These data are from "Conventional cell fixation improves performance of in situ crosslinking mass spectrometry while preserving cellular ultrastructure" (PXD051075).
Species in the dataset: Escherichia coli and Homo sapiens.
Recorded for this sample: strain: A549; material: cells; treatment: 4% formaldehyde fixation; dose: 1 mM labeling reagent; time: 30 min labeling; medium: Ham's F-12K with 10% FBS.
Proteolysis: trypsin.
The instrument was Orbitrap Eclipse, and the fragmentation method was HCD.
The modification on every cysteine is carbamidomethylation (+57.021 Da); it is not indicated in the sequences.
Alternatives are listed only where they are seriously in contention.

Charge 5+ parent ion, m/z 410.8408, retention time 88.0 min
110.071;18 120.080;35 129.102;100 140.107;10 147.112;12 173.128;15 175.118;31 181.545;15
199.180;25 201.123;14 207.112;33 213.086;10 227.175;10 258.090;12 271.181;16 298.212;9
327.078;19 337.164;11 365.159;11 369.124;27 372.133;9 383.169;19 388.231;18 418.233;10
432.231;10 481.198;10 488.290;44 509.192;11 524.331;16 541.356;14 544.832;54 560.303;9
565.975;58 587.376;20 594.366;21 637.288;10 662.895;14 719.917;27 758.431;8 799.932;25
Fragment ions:
y_1	175.118
y_4	541.356
y_4^2	271.181
y_6^2	388.231
y_8^2	488.290
y_9^2	544.832
y_10^2	594.366
y_11^2	662.895
y_12^2	719.917
y_13^2	799.932
y_14^3	565.975
b_2	227.175
b_7^2	432.231
y_4-NH3	524.331
y_6-NH3	758.431
a_2	199.180
int. LS-CO	173.128
int. LS	201.123
int. PC	258.090
int. PCN	372.133
int. PCNH	509.192
imm. H	110.071
imm. F	120.080
Hits:
1) IIKPCNHVLSLSFPIRR 0.99
Precursor error: +0.3 ppm